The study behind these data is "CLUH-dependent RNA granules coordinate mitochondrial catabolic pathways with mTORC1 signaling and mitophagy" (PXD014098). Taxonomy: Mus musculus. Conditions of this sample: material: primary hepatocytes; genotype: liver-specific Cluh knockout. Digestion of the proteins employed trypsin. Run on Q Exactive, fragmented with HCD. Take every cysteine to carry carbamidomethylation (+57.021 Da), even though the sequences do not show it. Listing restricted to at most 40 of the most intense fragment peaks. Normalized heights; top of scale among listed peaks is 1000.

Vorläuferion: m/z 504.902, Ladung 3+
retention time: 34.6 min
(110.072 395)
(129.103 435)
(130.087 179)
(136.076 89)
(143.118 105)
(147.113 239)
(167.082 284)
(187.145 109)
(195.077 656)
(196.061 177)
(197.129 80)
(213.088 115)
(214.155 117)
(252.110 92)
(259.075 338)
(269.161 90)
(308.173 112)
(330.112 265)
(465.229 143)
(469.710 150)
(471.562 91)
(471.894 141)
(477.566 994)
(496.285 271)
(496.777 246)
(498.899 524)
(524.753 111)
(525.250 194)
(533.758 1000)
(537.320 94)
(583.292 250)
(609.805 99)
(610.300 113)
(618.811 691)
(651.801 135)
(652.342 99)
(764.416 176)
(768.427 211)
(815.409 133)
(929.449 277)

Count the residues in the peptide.
Residues: 12.

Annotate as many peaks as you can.
147.113 (y1), 537.320 (y4), 269.161 (y4²⁺), 652.342 (y5), 815.409 (y6), 929.449 (y7), 465.229 (y7²⁺), 533.758 (y8²⁺), 583.292 (y9²⁺), 618.811 (y10²⁺), 129.103 (y1-H2O), 130.087 (y1-NH3), 524.753 (y8-H2O²⁺), 525.250 (y8-NH3²⁺), 609.805 (y10-H2O²⁺), 610.300 (y10-NH3²⁺), 213.088 (b2-CH4SO), 259.075 (b2-H2O), 330.112 (b3-H2O), 498.899 (prec-H2O³⁺), 252.110 (internal-HN), 308.173 (internal-AVH), 110.072 (H immonium), 136.076 (Y immonium)

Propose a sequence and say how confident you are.
- EM[Oxidation]AVHNYDRFSK (prob. 99%)

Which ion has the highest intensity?
That peak, m/z 533.758, is y8²⁺: the last 8 residues (HNYDRFSK), charge 2+.

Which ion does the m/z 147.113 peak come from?
At m/z 147.113: y1, corresponding to the last residue (K), charge 1+.